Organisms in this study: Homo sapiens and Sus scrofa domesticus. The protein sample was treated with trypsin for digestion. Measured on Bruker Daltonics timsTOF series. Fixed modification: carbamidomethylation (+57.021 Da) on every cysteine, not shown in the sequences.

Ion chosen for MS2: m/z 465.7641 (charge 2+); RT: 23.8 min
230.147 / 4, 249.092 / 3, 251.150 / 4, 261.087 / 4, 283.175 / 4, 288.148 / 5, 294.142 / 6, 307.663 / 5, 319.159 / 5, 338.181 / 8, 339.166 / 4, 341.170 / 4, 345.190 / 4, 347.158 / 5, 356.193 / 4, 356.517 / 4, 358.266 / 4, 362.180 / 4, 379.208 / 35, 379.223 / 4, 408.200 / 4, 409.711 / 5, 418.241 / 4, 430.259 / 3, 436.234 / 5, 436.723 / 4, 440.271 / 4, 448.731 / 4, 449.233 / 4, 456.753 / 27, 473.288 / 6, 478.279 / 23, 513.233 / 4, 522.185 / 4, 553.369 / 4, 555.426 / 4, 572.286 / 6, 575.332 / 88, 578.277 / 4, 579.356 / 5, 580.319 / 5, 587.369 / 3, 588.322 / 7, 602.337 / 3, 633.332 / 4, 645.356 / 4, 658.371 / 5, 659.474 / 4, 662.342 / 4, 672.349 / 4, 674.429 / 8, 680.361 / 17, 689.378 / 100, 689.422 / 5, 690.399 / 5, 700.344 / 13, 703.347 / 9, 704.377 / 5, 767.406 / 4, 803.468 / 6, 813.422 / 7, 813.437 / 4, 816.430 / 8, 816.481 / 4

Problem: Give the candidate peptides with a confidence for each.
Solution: QLNPVFGR
Conf.: firm, 99%

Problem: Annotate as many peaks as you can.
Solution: y(3) 379.208, y(4) 478.279, y(5) 575.332, y(6) 689.378, y(6)²⁺ 345.190, b(3) 356.193, y(3)-NH3 362.180, y(6)-NH3 672.349, b(3)-H2O 338.181, b(3)-NH3 339.166, p-H2O²⁺ 456.753

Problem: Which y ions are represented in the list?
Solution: y3, y4, y5 and y6.

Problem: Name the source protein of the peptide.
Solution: Fer-1-like protein 6 (FER1L6, Q2WGJ9, Homo sapiens), residues 1400 to 1407; it is shared, with other genes numbering 15.

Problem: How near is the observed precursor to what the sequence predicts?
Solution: +5.7 ppm, based on a calculated m/z of 465.7614.